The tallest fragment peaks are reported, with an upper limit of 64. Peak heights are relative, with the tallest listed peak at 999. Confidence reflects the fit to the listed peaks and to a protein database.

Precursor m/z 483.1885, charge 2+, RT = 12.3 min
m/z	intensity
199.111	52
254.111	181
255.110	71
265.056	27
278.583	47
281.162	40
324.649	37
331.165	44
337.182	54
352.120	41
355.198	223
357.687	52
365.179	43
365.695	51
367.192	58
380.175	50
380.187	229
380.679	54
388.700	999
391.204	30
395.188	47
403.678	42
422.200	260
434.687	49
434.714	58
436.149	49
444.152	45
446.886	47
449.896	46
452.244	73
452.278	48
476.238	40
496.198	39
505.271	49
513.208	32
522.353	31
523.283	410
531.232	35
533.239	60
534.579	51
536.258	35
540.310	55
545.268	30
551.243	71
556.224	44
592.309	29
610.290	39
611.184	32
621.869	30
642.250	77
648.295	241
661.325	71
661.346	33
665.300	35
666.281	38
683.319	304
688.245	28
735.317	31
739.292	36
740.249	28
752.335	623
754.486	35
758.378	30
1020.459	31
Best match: KPEPAC[Carbamidomethyl]S[Phospho]P, probability 99%
Mods: carbamidomethylation on C6 and phosphorylation on S7 | Matched intensity: 35% | Bonds covered: 4 of 7 | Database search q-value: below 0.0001 | Source protein: CD27 antigen (CD27, P26842) | Residues: 253-260 | Protein's organism: Homo sapiens | Precursor neutral mass: 964.362 Da | Residues whose order the peaks leave open: K1-E3, S7-P8
Peak annotations: 265.056: y2-H2O, 337.182: b3-H2O, 355.198: b3, 395.188: int PEPA, 452.244: b4, 505.271: b5-H2O, 513.208: y5-H3PO4, 523.283: b5, 611.184: y5, 642.250: y6-H3PO4, 665.300: b6-H2O, 666.281: b6-NH3, 683.319: b6, 739.292: y7-H3PO4, 752.335: b7-H3PO4

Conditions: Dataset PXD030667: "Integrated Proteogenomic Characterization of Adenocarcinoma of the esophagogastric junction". The biological material was derived from Homo sapiens. The peptides result from digestion with trypsin. Note that the instrument was autoflex.